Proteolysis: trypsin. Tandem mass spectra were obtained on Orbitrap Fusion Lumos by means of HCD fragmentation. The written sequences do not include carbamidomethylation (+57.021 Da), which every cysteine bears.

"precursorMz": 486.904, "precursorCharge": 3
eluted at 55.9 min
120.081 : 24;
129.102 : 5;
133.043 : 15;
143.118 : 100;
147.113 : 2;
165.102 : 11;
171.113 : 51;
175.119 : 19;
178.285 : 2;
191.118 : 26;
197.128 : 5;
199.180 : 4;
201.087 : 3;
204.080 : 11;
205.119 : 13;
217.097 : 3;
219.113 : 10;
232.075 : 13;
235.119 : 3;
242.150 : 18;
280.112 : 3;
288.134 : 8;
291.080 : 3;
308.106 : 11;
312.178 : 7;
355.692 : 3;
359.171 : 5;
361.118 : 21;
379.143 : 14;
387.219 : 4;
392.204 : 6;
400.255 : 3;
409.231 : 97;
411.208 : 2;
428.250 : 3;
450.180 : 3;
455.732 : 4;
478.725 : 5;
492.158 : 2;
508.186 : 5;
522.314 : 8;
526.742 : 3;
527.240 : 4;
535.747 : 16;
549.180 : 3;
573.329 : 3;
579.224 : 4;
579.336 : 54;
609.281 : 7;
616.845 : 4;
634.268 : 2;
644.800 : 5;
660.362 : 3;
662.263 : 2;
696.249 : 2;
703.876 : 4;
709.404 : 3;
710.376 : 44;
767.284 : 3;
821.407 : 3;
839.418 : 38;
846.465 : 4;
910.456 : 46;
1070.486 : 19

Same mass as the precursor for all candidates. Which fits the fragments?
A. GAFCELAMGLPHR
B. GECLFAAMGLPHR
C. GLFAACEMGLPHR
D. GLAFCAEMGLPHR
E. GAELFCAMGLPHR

D
b and y ions matched to peaks: 8 for A, 8 for B, 13 for C, 17 for D and 8 for E.

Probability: 0.99
Ion assignments: 120.081 [Imm-F] | 133.043 [Imm-C(cam)] | 143.118 [a2] | 171.113 [b2] | 175.119 [y1] | 191.118 [internal AF-CO] | 201.087 [internal AE] | 204.080 [internal CA-CO] | 205.119 [y3(2+)] | 219.113 [internal AF] | 232.075 [internal CA] | 235.119 [internal PH] | 242.150 [b3] | 280.112 [internal FC-CO] | 308.106 [internal FC] | 312.178 [y2] | 355.692 [y6(2+)] | 361.118 [internal CAE] | 379.143 [internal AFC] | 392.204 [y3-NH3] | 409.231 [y3] | 411.208 [y7-H2O(2+)] | 450.180 [internal AFCA] | 455.732 [y8(2+)] | 492.158 [internal CAEM] | 508.186 [internal FCAE] | 522.314 [y4] | 526.742 [y9-H2O(2+)] | 527.240 [y9-H2O(2+) 13C] | 535.747 [y9(2+)] | 579.336 [y5] | 609.281 [y10(2+)] | 644.800 [y11(2+)] | 710.376 [y6] | 821.407 [y7-H2O] | 839.418 [y7] | 910.456 [y8] | 1070.486 [y9]